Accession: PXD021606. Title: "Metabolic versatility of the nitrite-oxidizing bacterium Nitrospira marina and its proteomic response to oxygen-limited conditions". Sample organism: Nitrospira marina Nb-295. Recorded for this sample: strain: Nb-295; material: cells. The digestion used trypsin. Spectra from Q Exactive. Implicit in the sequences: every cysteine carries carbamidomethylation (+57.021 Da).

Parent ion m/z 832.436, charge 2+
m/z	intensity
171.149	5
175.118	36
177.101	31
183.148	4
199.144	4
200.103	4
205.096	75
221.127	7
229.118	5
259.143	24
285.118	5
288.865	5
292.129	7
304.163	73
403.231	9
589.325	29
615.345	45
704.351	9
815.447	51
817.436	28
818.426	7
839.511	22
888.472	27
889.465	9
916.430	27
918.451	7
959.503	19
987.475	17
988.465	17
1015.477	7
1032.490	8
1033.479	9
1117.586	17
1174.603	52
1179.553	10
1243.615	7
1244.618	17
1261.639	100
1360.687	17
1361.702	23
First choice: GFVVSGGTAALDSVVER 99%
Calculated monoisotopic mass: 1662.8577 Da; Matched intensity: 67%; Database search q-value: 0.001; Order not shown by the fragments: G1-F2, G7-T8, S13-V14
Labelled peaks: 171.149 [VV-CO internal] | 175.118 [y1] | 177.101 [a2] | 199.144 [VV internal] | 205.096 [b2] | 229.118 [LD internal] | 304.163 [b3] | 403.231 [b4] | 589.325 [y5] | 704.351 [y6] | 817.436 [y7] | 888.472 [y8] | 959.503 [y9] | 1117.586 [y11] | 1174.603 [y12] | 1243.615 [b14-H2O] | 1244.618 [y13-NH3] | 1261.639 [b14] | 1360.687 [b15] | 1361.702 [b15 13C]